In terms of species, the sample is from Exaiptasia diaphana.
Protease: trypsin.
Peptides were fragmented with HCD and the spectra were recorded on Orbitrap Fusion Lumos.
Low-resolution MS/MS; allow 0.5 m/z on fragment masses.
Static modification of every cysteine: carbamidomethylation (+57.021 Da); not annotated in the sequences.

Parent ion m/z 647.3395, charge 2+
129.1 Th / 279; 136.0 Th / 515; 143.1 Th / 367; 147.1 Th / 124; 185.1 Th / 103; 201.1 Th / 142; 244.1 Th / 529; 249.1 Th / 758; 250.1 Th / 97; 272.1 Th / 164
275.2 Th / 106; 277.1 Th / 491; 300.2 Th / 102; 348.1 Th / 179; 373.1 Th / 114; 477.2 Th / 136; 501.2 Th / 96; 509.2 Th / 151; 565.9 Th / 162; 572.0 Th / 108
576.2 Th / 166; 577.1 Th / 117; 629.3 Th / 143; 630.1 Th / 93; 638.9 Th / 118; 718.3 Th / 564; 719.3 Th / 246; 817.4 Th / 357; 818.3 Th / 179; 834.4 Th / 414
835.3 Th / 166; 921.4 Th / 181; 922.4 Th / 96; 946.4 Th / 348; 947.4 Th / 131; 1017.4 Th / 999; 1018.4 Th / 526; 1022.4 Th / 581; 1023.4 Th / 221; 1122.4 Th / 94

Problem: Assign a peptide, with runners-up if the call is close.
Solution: YLAEVAAGDEKK
Estimated probability: 0.99
Alternative assignments: none close

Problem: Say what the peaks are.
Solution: y1-H2O at 129.1, y1 at 147.1, a2 at 249.1, y2 at 275.2, b2 at 277.1, b3 at 348.1, b4 at 477.2, y4-H2O at 501.2, y10 2+ at 509.2, y11 2+ at 565.9, y5 or b5 at 576.2, b6-H2O or y6-H2O at 629.3, y7 at 718.3, y7 iso1 at 719.3, y8 at 817.4, y8 iso1 at 818.3, y9 at 946.4, y9 iso1 at 947.4, y10 at 1017.4, y10 iso1 at 1018.4

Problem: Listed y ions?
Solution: y1, y2, y7, y8, y9, y10 and y11.

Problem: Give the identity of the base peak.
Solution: mz=1017.4; ion=y10; description=the last 10 residues (AEVAAGDEKK), charge 1+

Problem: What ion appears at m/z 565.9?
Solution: m/z 565.9 is due to y11 2+, that is, the last 11 residues (LAEVAAGDEKK), charge 2+.

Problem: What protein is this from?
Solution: 14-3-3 domain-containing protein (A0A913XFA6), residues 135 to 146 (shared; other genes: 1).